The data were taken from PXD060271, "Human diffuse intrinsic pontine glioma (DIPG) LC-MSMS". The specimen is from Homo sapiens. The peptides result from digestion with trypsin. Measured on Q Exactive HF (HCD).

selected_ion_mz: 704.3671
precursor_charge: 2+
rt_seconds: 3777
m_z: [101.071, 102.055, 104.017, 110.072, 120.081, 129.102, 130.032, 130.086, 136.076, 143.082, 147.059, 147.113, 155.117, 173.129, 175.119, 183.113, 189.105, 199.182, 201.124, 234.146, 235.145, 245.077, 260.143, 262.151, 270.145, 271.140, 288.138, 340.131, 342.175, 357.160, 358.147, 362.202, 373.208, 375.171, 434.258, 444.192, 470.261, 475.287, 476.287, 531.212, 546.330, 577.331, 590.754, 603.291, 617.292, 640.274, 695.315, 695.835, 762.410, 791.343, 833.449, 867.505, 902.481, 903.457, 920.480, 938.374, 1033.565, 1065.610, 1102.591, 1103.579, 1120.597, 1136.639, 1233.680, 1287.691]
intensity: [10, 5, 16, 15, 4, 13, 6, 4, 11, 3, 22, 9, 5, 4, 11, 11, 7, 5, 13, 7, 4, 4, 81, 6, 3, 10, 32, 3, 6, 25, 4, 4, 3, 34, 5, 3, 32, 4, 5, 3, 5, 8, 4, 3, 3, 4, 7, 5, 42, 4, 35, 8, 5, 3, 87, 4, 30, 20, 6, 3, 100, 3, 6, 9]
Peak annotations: immonium Q 101.071, a1 147.059, LS-CO internal 173.129, y1 175.119, LS-H2O internal 183.113, LS internal 201.124, a2 260.143, y2 262.151, b2 288.138, b3-H2O 357.160, b3 375.171, y4 476.287, y5 577.331, y7 762.410, y8 833.449, y9-NH3 903.457, y9 920.480, y10 1033.565, y11-H2O 1102.591, y11-NH3 1103.579, y11 1120.597, y12 1233.680
Likeliest peptide: C[Propionamide]LSLSAGQTTLSR (99%)
Modified residues: propionamide on C1 | Elemental formula: C57H102N18O21S | Monoisotopic mass: 1406.7188 Da | Error: +0.6 ppm | Intensity explained: 67% | Backbone bonds with an ion: 10 of 12 | Protein match: Mini-chromosome maintenance complex-binding protein (MCMBP, Q9BTE3) | Species: Homo sapiens | Measured neutral mass: 1406.720 Da